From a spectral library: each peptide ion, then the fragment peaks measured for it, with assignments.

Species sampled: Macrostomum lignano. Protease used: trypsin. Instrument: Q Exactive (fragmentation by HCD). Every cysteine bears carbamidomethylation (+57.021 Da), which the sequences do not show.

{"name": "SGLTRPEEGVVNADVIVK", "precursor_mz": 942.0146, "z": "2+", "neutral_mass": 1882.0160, "peakList": [[101.071, 7], [110.072, 15], [115.021, 6], [120.081, 7], [129.102, 55, "y1-H2O"], [130.086, 27, "y1-NH3"], [136.076, 9], [143.118, 8], [144.048, 7], [147.113, 79, "y1"], [156.077, 15], [159.092, 8], [160.042, 20], [175.119, 13], [176.020, 21], [178.053, 100], [180.049, 8], [185.165, 12, "internal VI-CO"], [186.087, 29, "internal NA"], [187.108, 12, "internal DV-CO"], [194.030, 16], [210.025, 61], [212.021, 12], [212.041, 13], [213.160, 12, "internal VI"], [214.118, 15, "internal VN"], [215.103, 9, "internal DV"], [215.139, 9, "internal LT"], [228.170, 12, "y2-H2O"], [246.156, 9], [246.181, 90, "y2"], [258.145, 10, "b3"], [301.114, 31, "internal NAD"], [359.193, 7, "b4"], [359.265, 42, "y3"], [383.157, 7], [400.182, 33, "internal VNAD"], [458.333, 31, "y4"], [462.230, 15], [499.765, 12], [513.764, 18, "b10++"], [515.294, 23, "b5"], [563.297, 14, "b11++"], [620.318, 21, "b12++"], [655.838, 34, "b13++"], [704.840, 14, "b14-NH3++"], [713.350, 65, "b14++"], [741.393, 11, "b7"], [754.374, 7, "b15-NH3++"], [762.884, 17, "b15++"], [870.432, 11, "b8"], [927.452, 12, "b9"], [1026.518, 50, "b10"], [1046.497, 13], [1097.594, 7, "a11"], [1125.588, 50, "b11"], [1145.561, 9], [1239.627, 12, "b12"], [1425.695, 84, "b14"], [1524.763, 40, "b15"], [1609.850, 15, "a16"], [1637.849, 32, "b16"], [1708.912, 6, "a17"], [1736.918, 10, "b17"]]}
Confidence: secure

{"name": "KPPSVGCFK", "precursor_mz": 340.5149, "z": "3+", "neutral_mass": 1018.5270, "peakList": [[101.071, 4], [102.055, 16], [115.022, 6], [117.018, 5], [120.081, 55, "imm(F)"], [123.117, 12], [124.076, 5], [126.055, 4], [129.102, 39, "y1-H2O"], [130.086, 11, "y1-NH3"], [133.043, 5, "imm(C(cam))"], [133.086, 10], [136.076, 9], [139.597, 5], [146.063, 100], [147.113, 21, "y1"], [160.043, 4], [174.108, 11], [176.020, 13], [178.053, 22], [182.621, 6], [190.064, 4], [194.030, 6], [195.113, 7], [196.618, 12, "b4-H2O++"], [201.033, 9], [201.123, 6], [205.132, 5], [209.129, 12, "b2-NH3"], [210.570, 13], [210.584, 7], [210.593, 6], [212.140, 5], [218.060, 29], [223.642, 4], [226.155, 31, "b2"], [227.609, 5, "y3++"], [250.056, 4], [253.017, 5], [264.134, 13, "internal PPS-H2O"], [267.170, 8], [274.118, 5], [276.171, 10, "y2-H2O"], [278.186, 4], [280.112, 7], [282.145, 20, "internal PPS"], [294.181, 40, "y2"], [304.165, 4], [305.169, 26], [305.220, 7], [313.186, 5], [323.233, 16], [324.170, 5], [342.998, 4], [347.208, 6], [359.028, 36], [365.128, 5, "internal GCF"], [365.218, 34], [392.229, 31, "b4-H2O"], [410.240, 36, "b4"], [441.332, 4], [454.211, 10, "y3"], [511.233, 61, "y4"], [610.301, 5, "y5"]]}
Confidence: secure

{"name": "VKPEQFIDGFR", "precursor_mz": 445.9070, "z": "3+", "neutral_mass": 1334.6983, "peakList": [[101.072, 8, "imm(Q)"], [102.055, 6, "imm(E)"], [103.055, 3], [110.072, 6], [116.071, 3], [120.081, 100, "imm(F)"], [129.066, 3], [129.102, 70], [130.065, 7], [130.086, 7], [132.081, 3], [136.076, 11], [147.113, 5], [149.045, 3], [158.092, 11, "y1-NH3"], [159.092, 19], [167.056, 6], [170.060, 10], [173.129, 3], [175.119, 31, "y1"], [177.102, 3, "internal GF-CO"], [183.113, 6], [187.144, 34], [197.128, 5], [199.108, 12, "internal PE-CO"], [199.181, 14], [201.124, 7], [205.098, 4, "internal GF"], [214.155, 3], [215.139, 49], [227.103, 21, "internal PE"], [227.175, 3], [228.171, 5, "b2"], [231.171, 21], [233.165, 6], [244.129, 7], [245.186, 6], [296.198, 5], [304.166, 2, "y5++"], [305.161, 3, "y2-NH3"], [314.207, 7], [322.188, 3, "y2"], [339.203, 8], [342.690, 8], [344.172, 6], [355.161, 32, "internal PEQ"], [359.029, 29], [362.182, 3, "y3-NH3"], [379.209, 90, "y3"], [383.192, 5], [477.210, 6, "y4-NH3"], [489.304, 3], [494.236, 84, "y4"], [502.230, 11, "internal PEQF"], [511.252, 8], [565.299, 2, "b5-NH3"], [607.320, 26, "y5"], [658.321, 11], [663.366, 11], [712.366, 3, "b6-NH3"], [729.393, 6, "b6"], [747.484, 5], [754.389, 11, "y6"], [1011.488, 5, "y8"]]}
Confidence: secure

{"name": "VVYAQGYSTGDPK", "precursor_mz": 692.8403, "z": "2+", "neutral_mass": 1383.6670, "peakList": [[101.071, 16, "imm(Q)"], [102.055, 5], [115.021, 6], [120.081, 4], [128.107, 7], [129.102, 21, "y1-H2O"], [130.086, 5, "y1-NH3"], [133.043, 4], [136.076, 82, "imm(Y)"], [141.102, 5], [143.118, 6], [144.048, 6], [147.113, 12, "y1"], [160.043, 18], [171.149, 75, "a2"], [173.128, 20], [175.119, 7], [176.020, 10], [178.053, 77], [183.113, 12], [194.030, 5], [199.144, 51, "b2"], [200.103, 5, "internal AQ"], [201.123, 14], [203.103, 4], [207.113, 18, "internal YA-CO"], [210.025, 24], [212.040, 5], [226.155, 14, "y2-H2O"], [227.102, 10], [235.108, 16, "internal YA"], [235.144, 5, "internal VY-CO"], [244.165, 100, "y2"], [263.139, 7, "internal VY"], [304.067, 10], [312.155, 6], [317.185, 6], [321.093, 9], [334.176, 5, "internal VYA"], [346.124, 9], [349.150, 4, "internal QGY"], [355.196, 5], [361.135, 5, "internal STGD"], [362.207, 14, "b3"], [363.166, 8, "internal YAQ"], [416.212, 5, "y4"], [420.187, 5, "internal YAQG"], [471.251, 7], [517.260, 7, "y5"], [581.218, 6], [602.314, 7], [604.294, 12, "y6"], [709.278, 8], [715.399, 5], [767.355, 5, "y7"], [780.317, 8], [824.377, 22, "y8"], [935.410, 5, "y9-NH3"], [941.492, 22], [943.374, 6], [952.436, 9, "y9"], [1023.473, 10, "y10"], [1056.524, 5], [1186.540, 9, "y11"]]}
Confidence: secure

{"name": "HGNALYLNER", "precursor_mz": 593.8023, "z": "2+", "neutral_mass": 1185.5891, "peakList": [[101.072, 10], [102.055, 6, "imm(E)"], [110.072, 100, "imm(H)"], [112.087, 4, "imm(R-NH3)"], [120.081, 4], [129.066, 3], [129.102, 42], [133.043, 5], [136.076, 16, "imm(Y)"], [143.118, 4], [145.097, 29], [147.113, 3], [158.092, 5, "y1-NH3"], [159.077, 5], [159.113, 5], [167.093, 10, "a2"], [169.134, 6], [173.092, 16], [175.119, 28, "y1"], [178.053, 5], [179.049, 4], [185.092, 6], [187.108, 4], [194.104, 7], [195.088, 34, "b2"], [197.129, 8], [200.139, 4], [201.124, 4], [204.135, 3], [210.797, 4], [210.811, 18], [216.098, 3], [228.098, 4], [230.113, 5], [242.186, 3], [270.109, 6], [280.096, 5], [291.120, 10, "b3-H2O"], [299.135, 5], [309.131, 8, "b3"], [341.182, 7], [360.199, 6], [364.165, 3], [380.167, 7, "b4"], [401.178, 5, "y3-NH3"], [418.205, 4, "y3"], [471.290, 9], [493.252, 3, "b5"], [497.260, 7], [531.289, 5, "y4"], [576.275, 10], [584.797, 6, "precursor-H2O++"], [585.291, 4, "precursor-NH3++"], [656.317, 4, "b6"], [689.357, 3], [694.352, 13, "y5"], [807.438, 8, "y6"], [878.474, 10, "y7"], [975.488, 4, "y8-NH3"], [982.470, 10], [992.516, 15, "y8"], [1049.538, 38, "y9"], [1142.576, 6], [1143.582, 10]]}
Confidence: secure

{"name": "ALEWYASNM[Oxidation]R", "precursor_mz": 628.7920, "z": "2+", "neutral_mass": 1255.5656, "peakList": [[101.072, 4], [102.056, 17, "imm(E)"], [110.072, 21], [120.081, 41], [129.102, 10], [130.065, 26], [136.076, 45, "imm(Y)"], [147.113, 5], [155.081, 12], [156.077, 3], [157.134, 100, "a2"], [158.092, 4, "y1-NH3"], [159.092, 36, "imm(W)"], [173.092, 12], [175.119, 34, "y1"], [176.020, 9], [178.053, 12], [184.073, 3], [185.129, 66, "b2"], [185.165, 4], [199.180, 4], [201.087, 10], [208.787, 25], [208.799, 80], [210.026, 4], [215.139, 4], [219.149, 9], [220.045, 4], [223.108, 5], [232.140, 23], [270.109, 9], [270.124, 9], [271.176, 4], [288.134, 11, "internal EW-CO"], [298.119, 9, "internal EW-H2O"], [306.160, 4], [314.171, 23, "b3"], [316.130, 5, "internal EW"], [345.225, 30], [398.166, 9], [403.178, 4], [420.202, 5], [424.188, 5], [435.199, 5], [436.199, 5, "y3"], [456.256, 9], [474.267, 5], [507.235, 17], [511.151, 10], [518.580, 4], [527.809, 17], [557.378, 14], [558.382, 17], [594.266, 61, "y5"], [657.450, 5], [661.288, 5], [674.214, 4], [708.345, 5], [757.331, 72, "y6"], [943.410, 57, "y7"], [957.555, 13], [1054.438, 9, "y8-H2O"], [1054.610, 8], [1072.452, 26, "y8"]]}
Confidence: probable